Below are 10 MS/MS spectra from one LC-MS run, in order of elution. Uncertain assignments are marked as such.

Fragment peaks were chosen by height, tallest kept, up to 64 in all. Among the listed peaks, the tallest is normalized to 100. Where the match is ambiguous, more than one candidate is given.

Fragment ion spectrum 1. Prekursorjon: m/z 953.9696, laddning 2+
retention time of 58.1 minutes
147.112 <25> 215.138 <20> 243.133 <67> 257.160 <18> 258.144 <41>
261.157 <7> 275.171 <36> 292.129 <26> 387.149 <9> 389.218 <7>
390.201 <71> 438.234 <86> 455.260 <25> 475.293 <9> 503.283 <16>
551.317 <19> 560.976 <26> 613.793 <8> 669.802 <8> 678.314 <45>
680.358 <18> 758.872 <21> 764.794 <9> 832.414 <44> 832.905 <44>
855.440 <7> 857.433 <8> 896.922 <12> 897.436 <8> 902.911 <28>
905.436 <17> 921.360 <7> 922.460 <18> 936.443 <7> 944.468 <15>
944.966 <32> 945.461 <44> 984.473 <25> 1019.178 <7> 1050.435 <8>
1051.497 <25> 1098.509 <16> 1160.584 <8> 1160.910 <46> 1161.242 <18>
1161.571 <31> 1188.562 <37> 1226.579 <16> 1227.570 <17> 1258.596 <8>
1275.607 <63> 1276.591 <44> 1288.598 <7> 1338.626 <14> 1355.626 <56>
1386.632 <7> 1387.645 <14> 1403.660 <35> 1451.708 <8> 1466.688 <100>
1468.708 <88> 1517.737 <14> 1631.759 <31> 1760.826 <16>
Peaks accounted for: 147.112 is y_1, 215.138 is a_2, 243.133 is b_2, 257.160 is y_2-H2O, 258.144 is y_2-NH3, 261.157 is int(FL), 275.171 is y_2, 292.129 is int(YQ), 389.218 is int(FLQ), 390.201 is b_3, 438.234 is y_3, 475.293 is a_4, 503.283 is b_4, 551.317 is y_4, 613.793 is b_10++, 669.802 is b_11-NH3++, 678.314 is b_11++, 680.358 is y_5, 758.872 is y_12++, 832.414 is y_13++, 855.440 is b_7, 896.922 is y_14++, 905.436 is y_7-NH3, 922.460 is y_7, 944.468 is parent-H2O++, 944.966 is parent-NH3++, 945.461 is parent-NH3++ isotope, 984.473 is b_8, 1051.497 is y_8, 1098.509 is b_9, 1188.562 is y_9, 1226.579 is b_10, 1275.607 is y_10, 1355.626 is b_11, 1386.632 is y_11-NH3, 1387.645 is y_11-NH3 isotope, 1403.660 is y_11, 1468.708 is b_12, 1631.759 is b_13
Peptide call: IEFLQSHENQEIYQK isolated at M+1 (confidence 90%)
Theoretical neutral mass: 1904.9268 Da

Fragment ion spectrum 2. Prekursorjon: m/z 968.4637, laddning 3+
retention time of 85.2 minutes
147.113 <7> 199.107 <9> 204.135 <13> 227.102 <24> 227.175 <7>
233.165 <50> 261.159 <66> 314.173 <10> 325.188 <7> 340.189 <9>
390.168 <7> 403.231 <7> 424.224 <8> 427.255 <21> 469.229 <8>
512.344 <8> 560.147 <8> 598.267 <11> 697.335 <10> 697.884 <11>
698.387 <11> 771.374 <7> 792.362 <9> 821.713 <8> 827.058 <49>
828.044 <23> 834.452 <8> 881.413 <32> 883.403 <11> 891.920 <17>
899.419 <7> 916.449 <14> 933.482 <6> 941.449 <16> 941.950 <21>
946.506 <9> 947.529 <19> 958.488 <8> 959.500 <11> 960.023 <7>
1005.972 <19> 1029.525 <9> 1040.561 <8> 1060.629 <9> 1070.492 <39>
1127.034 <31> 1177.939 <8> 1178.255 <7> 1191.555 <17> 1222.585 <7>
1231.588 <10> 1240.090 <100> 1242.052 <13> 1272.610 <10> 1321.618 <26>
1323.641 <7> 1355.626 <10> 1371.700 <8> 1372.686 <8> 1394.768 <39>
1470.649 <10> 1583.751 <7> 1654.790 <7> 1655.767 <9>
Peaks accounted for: 147.113 is y_1, 199.107 is int(PE-CO), 204.135 is y_2, 227.102 is int(PE), 233.165 is a_2, 261.159 is b_2, 340.189 is int(PEI), 390.168 is int(YPE), 424.224 is b_3, 469.229 is int(PEIE), 792.362 is y_16++, 827.058 is y_24+++, 881.413 is y_25+++, 883.403 is y_18-NH3++, 891.920 is y_18++, 941.449 is y_19++, 941.950 is y_19++ isotope, 1005.972 is y_20++, 1070.492 is y_21++, 1127.034 is y_22++, 1191.555 is y_23++, 1222.585 is y_13-H2O, 1231.588 is b_10-NH3, 1240.090 is y_24++, 1321.618 is y_25++, 1355.626 is y_14, 1470.649 is y_15, 1583.751 is y_16, 1654.790 is y_17
Peptide call: IFYPEIEEVQALDDTERGSGGFGSTGK isolated at M+1 (confidence 90%)
Theoretical neutral mass: 2901.3668 Da

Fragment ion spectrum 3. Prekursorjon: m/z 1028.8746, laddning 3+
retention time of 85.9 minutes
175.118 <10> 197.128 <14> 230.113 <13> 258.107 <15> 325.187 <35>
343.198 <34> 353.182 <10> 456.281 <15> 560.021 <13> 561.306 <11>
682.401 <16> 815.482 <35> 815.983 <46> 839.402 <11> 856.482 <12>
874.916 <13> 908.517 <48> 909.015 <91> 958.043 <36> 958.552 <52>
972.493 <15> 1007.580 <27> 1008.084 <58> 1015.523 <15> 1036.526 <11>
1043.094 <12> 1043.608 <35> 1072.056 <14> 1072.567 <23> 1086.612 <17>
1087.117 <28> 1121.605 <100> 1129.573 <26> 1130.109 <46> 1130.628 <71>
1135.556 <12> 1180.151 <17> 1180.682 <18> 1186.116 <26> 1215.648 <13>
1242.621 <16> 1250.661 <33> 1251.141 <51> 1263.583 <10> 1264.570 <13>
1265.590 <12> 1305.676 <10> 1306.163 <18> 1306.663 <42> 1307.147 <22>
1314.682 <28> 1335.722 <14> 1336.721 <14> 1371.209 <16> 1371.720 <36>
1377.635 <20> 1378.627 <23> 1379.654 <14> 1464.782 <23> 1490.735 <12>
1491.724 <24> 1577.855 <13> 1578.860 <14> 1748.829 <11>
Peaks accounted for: 175.118 is y_1, 197.128 is b_2-H2O, 325.187 is b_3-H2O, 343.198 is b_3, 456.281 is b_4, 561.306 is y_10++, 682.401 is y_6, 1015.523 is y_18++, 1072.056 is y_19++, 1072.567 is y_19++ isotope, 1121.605 is y_10, 1129.573 is y_20++, 1186.116 is y_21++, 1250.661 is y_22++, 1305.676 is y_23-H2O++, 1306.163 is y_23-NH3++, 1306.663 is y_23-NH3++ isotope, 1314.682 is y_23++, 1335.722 is y_12, 1336.721 is y_12 isotope, 1371.209 is y_24++, 1371.720 is y_24++ isotope, 1464.782 is y_13, 1577.855 is y_14, 1578.860 is y_14 isotope
Peptide call: LTQLQELDLSNNHLETLPDNLGLSHLR isolated at M+1 (confidence 90%)
Theoretical neutral mass: 3082.6047 Da

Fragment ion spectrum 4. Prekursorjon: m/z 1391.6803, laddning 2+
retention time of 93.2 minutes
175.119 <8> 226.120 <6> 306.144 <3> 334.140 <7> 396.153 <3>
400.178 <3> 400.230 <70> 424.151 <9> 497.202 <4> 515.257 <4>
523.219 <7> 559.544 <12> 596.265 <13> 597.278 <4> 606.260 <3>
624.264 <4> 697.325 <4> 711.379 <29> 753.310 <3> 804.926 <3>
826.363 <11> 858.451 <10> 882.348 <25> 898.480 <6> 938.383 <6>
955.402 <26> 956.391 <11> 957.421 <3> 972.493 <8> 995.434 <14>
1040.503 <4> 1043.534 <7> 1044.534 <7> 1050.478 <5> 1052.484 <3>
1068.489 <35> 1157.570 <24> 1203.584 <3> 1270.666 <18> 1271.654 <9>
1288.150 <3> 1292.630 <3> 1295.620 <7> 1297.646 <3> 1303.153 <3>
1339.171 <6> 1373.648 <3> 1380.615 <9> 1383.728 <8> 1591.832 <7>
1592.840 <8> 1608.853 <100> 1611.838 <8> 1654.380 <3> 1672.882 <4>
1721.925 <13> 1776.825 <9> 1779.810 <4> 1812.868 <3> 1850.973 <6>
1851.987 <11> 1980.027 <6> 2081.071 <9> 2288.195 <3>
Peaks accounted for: 175.119 is y_1, 226.120 is int(PQ), 400.230 is y_3, 515.257 is y_4, 711.379 is y_6, 804.926 is y_14++, 858.451 is y_7, 972.493 is y_8, 1043.534 is y_9, 1044.534 is y_9 isotope, 1157.570 is y_10, 1270.666 is y_11, 1288.150 is y_22-H2O++, 1383.728 is y_12, 1591.832 is y_14-NH3, 1592.840 is y_14-NH3 isotope, 1608.853 is y_14, 1721.925 is y_15, 1850.973 is y_16, 1851.987 is y_16 isotope, 1980.027 is y_17, 2081.071 is y_18
Peptide call: (ac)-M(ox)YSYVTEELPQLINANFPVDPQR (confidence 99%)
Theoretical neutral mass: 2781.3320 Da

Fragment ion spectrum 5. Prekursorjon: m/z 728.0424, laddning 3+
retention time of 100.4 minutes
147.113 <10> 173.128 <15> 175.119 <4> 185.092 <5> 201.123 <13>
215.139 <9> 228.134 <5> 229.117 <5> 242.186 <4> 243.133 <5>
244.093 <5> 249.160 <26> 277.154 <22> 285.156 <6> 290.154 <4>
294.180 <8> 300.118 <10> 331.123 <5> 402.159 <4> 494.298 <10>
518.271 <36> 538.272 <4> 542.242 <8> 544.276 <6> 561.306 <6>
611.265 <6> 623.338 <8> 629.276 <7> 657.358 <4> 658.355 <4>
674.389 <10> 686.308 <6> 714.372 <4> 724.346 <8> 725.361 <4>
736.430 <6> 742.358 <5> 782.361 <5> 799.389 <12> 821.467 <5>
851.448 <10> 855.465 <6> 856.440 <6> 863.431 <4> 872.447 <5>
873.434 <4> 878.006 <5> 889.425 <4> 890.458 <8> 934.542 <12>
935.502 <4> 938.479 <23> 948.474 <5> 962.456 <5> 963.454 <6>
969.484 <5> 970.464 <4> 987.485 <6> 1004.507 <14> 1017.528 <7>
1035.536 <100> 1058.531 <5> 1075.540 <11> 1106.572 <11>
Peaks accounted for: 147.113 is y_1, 173.128 is int(LS-CO), 185.092 is int(PS), 201.123 is int(LS), 215.139 is int(LE-CO), 228.134 is int(NL), 229.117 is int(DL), 243.133 is int(LE), 244.093 is int(EN), 249.160 is a_2, 277.154 is b_2, 285.156 is int(IGN), 294.180 is y_2, 300.118 is int(PSD), 331.123 is int(SEN), 402.159 is int(SENA), 494.298 is y_4, 518.271 is y_9++, 542.242 is int(PSDLE), 544.276 is b_5-NH3, 561.306 is b_5, 623.338 is y_5, 629.276 is int(PSDLES), 657.358 is b_6-NH3, 658.355 is b_6-NH3 isotope, 674.389 is b_6, 736.430 is y_6, 851.448 is y_7, 872.447 is b_8-H2O, 873.434 is b_8-NH3, 890.458 is b_8, 938.479 is y_8, 987.485 is b_9-NH3, 1004.507 is b_9, 1017.528 is y_9-H2O, 1035.536 is y_9, 1058.531 is b_10-NH3, 1075.540 is b_10, 1106.572 is y_10
Peptide call: LYIGNLSENAAPSDLESIFK isolated at M+1 (confidence 90%)
Theoretical neutral mass: 2180.1001 Da

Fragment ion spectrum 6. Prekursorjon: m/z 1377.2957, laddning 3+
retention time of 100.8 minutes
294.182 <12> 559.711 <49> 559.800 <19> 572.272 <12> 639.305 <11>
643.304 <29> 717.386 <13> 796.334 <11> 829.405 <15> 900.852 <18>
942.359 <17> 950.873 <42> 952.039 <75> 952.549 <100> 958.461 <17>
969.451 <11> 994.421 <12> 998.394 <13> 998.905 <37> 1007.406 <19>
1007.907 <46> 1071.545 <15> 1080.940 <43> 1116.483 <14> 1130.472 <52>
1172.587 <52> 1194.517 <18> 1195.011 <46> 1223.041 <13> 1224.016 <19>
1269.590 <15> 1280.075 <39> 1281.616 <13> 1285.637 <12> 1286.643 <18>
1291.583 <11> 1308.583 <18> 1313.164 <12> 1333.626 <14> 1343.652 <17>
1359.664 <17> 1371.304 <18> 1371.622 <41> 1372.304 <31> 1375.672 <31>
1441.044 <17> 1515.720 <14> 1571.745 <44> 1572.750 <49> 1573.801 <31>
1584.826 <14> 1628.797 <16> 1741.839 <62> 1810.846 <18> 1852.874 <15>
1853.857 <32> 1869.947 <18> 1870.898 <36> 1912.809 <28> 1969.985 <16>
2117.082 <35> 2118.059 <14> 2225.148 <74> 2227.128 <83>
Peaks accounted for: 294.182 is y_2, 572.272 is y_4, 643.304 is y_5, 796.334 is b_7, 829.405 is y_7, 942.359 is b_17-NH3++, 950.873 is b_17++, 958.461 is y_8, 998.394 is b_18-H2O++, 998.905 is b_18-NH3++, 1007.406 is b_18++, 1007.907 is b_18++ isotope, 1071.545 is y_9, 1080.940 is b_19++, 1130.472 is b_20++, 1172.587 is y_10, 1194.517 is b_21++, 1195.011 is b_21++ isotope, 1223.041 is b_22++, 1371.304 is parent-NH3+++, 1571.745 is y_14, 1572.750 is y_14 isotope, 1741.839 is y_16, 1852.874 is y_17-NH3, 1869.947 is y_17
Peptide call: DQGSRHDSEQDNSDNNTIFVQGLGENVTIESVADYFK isolated at M+1 (confidence 80%)

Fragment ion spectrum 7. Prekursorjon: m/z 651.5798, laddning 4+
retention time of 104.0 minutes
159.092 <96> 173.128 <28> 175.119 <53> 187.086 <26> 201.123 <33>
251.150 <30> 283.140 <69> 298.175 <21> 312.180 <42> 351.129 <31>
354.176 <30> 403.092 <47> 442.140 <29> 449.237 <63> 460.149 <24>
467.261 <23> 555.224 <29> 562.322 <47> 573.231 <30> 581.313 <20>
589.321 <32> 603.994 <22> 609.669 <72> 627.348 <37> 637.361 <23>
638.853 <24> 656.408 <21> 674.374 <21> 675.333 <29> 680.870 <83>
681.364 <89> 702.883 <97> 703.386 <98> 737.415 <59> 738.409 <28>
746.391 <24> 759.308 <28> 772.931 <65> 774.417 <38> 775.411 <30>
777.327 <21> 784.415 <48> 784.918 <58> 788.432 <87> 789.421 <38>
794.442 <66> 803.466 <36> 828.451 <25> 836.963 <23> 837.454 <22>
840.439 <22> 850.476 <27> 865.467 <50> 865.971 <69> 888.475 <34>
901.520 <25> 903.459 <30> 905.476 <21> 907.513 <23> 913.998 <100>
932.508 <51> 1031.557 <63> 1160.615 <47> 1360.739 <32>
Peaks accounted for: 159.092 is W immonium, 173.128 is int(SL-CO), 175.119 is y_1, 201.123 is int(SL), 251.150 is int(LH), 283.140 is int(PGQ), 312.180 is y_2, 354.176 is int(PGQA), 449.237 is y_3, 460.149 is b_4-H2O, 467.261 is int(PGQAL), 562.322 is y_4, 573.231 is b_5-H2O, 609.669 is y_16+++, 637.361 is y_10++, 680.870 is y_11++, 737.415 is y_12++, 738.409 is y_19+++, 759.308 is b_6-H2O, 772.931 is y_13++, 777.327 is b_6, 803.466 is y_6, 828.451 is y_14-NH3++, 836.963 is y_14++, 865.467 is y_15++, 865.971 is y_15++ isotope, 905.476 is y_16-NH3++, 913.998 is y_16++, 932.508 is y_7, 1160.615 is y_9, 1360.739 is y_11
Peptide call: ETC(cam)SLWPGQALSLQ(deam)VEQLLHHR (confidence 98%)
Theoretical neutral mass: 2602.2962 Da

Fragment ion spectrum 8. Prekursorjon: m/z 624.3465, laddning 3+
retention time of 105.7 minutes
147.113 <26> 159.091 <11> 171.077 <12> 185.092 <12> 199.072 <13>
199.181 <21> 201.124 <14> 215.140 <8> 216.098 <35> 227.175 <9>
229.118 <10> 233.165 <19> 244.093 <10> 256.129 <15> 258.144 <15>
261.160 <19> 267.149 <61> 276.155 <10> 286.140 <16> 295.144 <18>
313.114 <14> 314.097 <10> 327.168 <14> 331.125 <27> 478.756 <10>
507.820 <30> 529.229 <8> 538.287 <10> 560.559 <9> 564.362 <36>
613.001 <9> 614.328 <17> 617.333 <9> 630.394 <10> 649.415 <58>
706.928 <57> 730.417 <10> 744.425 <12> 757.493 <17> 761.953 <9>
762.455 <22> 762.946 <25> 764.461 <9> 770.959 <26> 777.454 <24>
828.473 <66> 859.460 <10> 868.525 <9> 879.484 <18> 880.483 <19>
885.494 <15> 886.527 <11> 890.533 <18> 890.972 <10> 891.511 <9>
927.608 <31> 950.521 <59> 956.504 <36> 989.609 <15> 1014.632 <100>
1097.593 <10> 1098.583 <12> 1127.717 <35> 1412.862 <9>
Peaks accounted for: 147.113 is y_1, 199.072 is b_2-NH3, 199.181 is int(LI-CO), 201.124 is int(IS), 216.098 is b_2, 227.175 is int(LI), 244.093 is int(DQ), 258.144 is y_2-H2O, 276.155 is y_2, 286.140 is int(DGL), 313.114 is b_3-H2O, 314.097 is b_3-NH3, 331.125 is b_3, 507.820 is y_9++, 564.362 is y_10++, 649.415 is y_12++, 706.928 is y_13++, 757.493 is y_6, 761.953 is y_14-H2O++, 770.959 is y_14++, 828.473 is y_15++, 885.494 is y_16++, 927.608 is y_8, 1014.632 is y_9, 1127.717 is y_10, 1412.862 is y_13
Peptide call: TNDQDGLISGILRVLEK (confidence 99%)
Theoretical neutral mass: 1870.0160 Da

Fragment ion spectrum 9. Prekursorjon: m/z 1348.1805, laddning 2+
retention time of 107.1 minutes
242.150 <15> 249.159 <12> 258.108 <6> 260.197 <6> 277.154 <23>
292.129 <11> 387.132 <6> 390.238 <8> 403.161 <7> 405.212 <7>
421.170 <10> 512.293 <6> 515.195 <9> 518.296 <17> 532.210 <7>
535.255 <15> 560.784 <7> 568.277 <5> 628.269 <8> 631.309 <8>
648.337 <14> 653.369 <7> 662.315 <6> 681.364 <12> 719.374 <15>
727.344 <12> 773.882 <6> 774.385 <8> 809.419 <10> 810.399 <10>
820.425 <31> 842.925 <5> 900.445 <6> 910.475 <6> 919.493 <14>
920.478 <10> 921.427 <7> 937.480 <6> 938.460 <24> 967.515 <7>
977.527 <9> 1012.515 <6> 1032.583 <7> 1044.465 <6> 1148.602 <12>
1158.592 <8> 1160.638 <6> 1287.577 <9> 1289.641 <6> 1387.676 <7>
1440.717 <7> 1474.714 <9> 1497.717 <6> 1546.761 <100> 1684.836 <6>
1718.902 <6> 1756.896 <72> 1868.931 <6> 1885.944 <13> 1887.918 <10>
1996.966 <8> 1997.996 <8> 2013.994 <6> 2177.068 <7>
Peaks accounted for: 242.150 is int(LQ), 249.159 is a_2, 258.108 is int(QE), 260.197 is y_2, 277.154 is b_2, 292.129 is int(QY), 387.132 is int(PC(cam)E), 390.238 is b_3, 403.161 is int(YQE-H2O), 405.212 is int(LQY), 421.170 is int(YQE), 515.195 is int(PC(cam)EQ), 518.296 is b_4, 535.255 is y_4, 631.309 is y_5-NH3, 648.337 is y_5, 653.369 is a_5, 681.364 is b_5, 719.374 is y_6, 727.344 is int(PC(cam)EQLV), 773.882 is y_13++, 774.385 is y_13++ isotope, 809.419 is b_6, 820.425 is y_7, 919.493 is y_8, 921.427 is b_7-NH3, 938.460 is b_7, 1032.583 is y_9, 1148.602 is b_9, 1160.638 is y_10, 1387.676 is b_11-H2O, 1546.761 is y_13, 1756.896 is y_15, 1868.931 is y_16-NH3, 1885.944 is y_16, 1996.966 is y_17-NH3, 2013.994 is y_17, 2177.068 is y_18
Peptide call: YLLQYQEPIPC(cam)EQLVTALC(cam)DIK isolated at M+1 (confidence 90%)
Theoretical neutral mass: 2693.3445 Da

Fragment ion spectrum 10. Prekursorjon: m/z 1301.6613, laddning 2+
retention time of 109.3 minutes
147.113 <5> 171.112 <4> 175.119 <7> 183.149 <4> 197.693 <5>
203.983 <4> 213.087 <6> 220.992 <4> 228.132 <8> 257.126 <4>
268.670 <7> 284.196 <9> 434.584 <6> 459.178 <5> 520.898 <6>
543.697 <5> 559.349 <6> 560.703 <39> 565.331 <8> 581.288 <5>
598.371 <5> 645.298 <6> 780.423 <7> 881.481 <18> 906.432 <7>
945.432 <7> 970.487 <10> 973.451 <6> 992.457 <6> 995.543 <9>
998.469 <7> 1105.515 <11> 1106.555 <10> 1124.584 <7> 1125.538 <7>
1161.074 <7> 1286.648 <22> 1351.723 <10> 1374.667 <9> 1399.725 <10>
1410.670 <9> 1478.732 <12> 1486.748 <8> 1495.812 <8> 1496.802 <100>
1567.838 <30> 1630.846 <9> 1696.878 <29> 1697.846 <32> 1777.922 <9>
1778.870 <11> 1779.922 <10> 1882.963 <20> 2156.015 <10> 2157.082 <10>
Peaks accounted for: 147.113 is y_1, 171.112 is b_2, 284.196 is b_3, 565.331 is y_5, 780.423 is y_7, 881.481 is y_8, 1105.515 is b_11, 1106.555 is y_10-NH3, 1286.648 is y_11, 1399.725 is y_12, 1478.732 is b_14, 1496.802 is y_13, 1567.838 is y_14, 1696.878 is y_15
Peptide call: GIIYGTDGQEAPIYELTSQFTGLK isolated at M+1 (confidence 90%)
Theoretical neutral mass: 2600.3010 Da

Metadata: The sample comes from Homo sapiens. Experimental condition: strain: NB4; material: cells; medium: RPMI-1640; method: label-free nanoLC-MS/MS, Q Exactive, Top10 HCD. The sample was digested using trypsin. Peptide fragmentation: HCD.